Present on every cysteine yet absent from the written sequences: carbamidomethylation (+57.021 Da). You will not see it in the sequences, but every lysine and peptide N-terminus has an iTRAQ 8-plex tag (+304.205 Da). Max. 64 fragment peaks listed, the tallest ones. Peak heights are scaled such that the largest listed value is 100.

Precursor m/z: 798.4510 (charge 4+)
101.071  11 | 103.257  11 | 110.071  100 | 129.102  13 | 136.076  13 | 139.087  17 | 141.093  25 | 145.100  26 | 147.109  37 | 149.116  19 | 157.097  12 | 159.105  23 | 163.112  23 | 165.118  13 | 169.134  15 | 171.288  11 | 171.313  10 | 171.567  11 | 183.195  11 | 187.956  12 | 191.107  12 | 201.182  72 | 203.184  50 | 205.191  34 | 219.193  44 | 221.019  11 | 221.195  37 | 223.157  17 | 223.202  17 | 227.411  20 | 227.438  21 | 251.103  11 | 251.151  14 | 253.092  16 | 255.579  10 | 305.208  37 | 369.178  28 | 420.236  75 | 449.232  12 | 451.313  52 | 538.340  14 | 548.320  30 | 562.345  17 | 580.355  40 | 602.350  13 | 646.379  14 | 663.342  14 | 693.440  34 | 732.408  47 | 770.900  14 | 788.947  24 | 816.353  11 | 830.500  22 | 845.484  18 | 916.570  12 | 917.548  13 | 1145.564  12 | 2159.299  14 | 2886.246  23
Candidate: N(+0.98)GWKPVGDLLIDSLQDHIEK
Conf.: 99%
PTMs: deamidation on N1
Monoisotopic mass: 3189.7802 Da
Share of listed intensity explained: 39%
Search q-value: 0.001
Matched peaks:
101.07: Q immonium
110.07: H immonium
305.21: tag ion
420.24: b(1)
451.31: y(1)
548.32: b(4)^2+
562.35: y(2)-H2O
580.36: y(2)
646.38: b(6)^2+
663.34: b(3)
693.44: y(3)
732.41: b(8)^2+
788.95: b(9)^2+
830.50: y(4)
845.48: b(10)^2+

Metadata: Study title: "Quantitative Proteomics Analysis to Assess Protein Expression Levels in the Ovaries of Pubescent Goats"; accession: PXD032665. The sample is from Capra hircus. Ovarian proteins extracted, trypsin digested, iTRAQ labelled and pooled; Easy-nLC 1200 C18 nano-LC (60 min gradient) coupled to Orbitrap Exploris 480, nano-ESI positive, data-dependent acquisition with HCD. Experimental condition: strain: Anhui white goat; material: ovary; itraq mix: prepubertal and pubertal ovaries. Digestion enzyme: trypsin.